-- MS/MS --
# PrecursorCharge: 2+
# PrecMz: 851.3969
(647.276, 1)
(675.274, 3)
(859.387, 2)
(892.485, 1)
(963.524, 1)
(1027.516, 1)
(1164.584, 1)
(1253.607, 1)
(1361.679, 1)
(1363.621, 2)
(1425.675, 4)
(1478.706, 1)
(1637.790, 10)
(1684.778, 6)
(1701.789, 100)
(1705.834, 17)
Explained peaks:
- 647.276: a6
- 675.274: b6
- 859.387: b8
- 892.485: y8-CH4SO
- 963.524: y9-CH4SO
- 1027.516: y9
- 1164.584: y10
- 1361.679: y13-CH4SO
- 1425.675: y13
- 1701.789: prec
Putative peptide: FESSSHAISM[Oxidation]SAYLR
ID confidence: 90%
Molecular formula: C73H112N20O25S
Calculated mass: 1700.7828 Da
Precursor error: -2.1 ppm

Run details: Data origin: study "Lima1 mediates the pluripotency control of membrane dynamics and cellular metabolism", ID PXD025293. The sample material stems from Mus musculus. Sample details: treatment: proximity-dependent biotinylation of Lima1 interactors; extract: anti-biotin antibody enrichment of biotinylated peptides. Peptides were produced with trypsin as the protease. Data acquired on timsTOF Pro. Peaks come from MaxQuant's processed lists, in which most multiply charged fragments are given as 1+.